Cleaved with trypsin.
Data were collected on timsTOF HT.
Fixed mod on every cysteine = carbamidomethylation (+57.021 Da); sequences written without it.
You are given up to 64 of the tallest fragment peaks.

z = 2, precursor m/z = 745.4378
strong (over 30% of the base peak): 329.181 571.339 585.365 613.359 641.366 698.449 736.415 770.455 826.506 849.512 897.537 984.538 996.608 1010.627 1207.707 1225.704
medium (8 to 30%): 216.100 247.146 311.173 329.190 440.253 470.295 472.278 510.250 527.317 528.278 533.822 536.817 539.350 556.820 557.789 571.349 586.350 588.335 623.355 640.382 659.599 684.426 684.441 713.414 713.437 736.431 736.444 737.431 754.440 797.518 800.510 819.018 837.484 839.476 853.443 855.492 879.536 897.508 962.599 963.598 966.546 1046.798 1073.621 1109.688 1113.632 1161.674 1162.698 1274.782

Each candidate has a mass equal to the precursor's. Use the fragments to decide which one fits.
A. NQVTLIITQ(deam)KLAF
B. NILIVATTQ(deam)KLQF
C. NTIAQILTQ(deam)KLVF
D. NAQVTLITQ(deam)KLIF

Option C, NTIAQILTQ(deam)KLVF.

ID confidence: 0.90
Fragment ions:
  216.100 b2
  247.146 y2-H2O
  311.173 b3-H2O
  329.181 b3
  470.295 internal-Q(deam)KLV
  472.278 internal-LTQ(deam)K
  528.278 b5
  536.817 y9-H2O²⁺
  556.820 b10²⁺
  613.359 b11²⁺
  623.355 b6-H2O
  641.366 b6
  736.431 y6
  737.431 b7-NH3
  754.440 b7
  837.484 b8-H2O
  849.512 y7
  855.492 b8
  962.599 y8
  984.538 b9
  1073.621 y9-NH3
  1161.674 y10
  1207.707 b11-H2O
  1225.704 b11
  1274.782 y11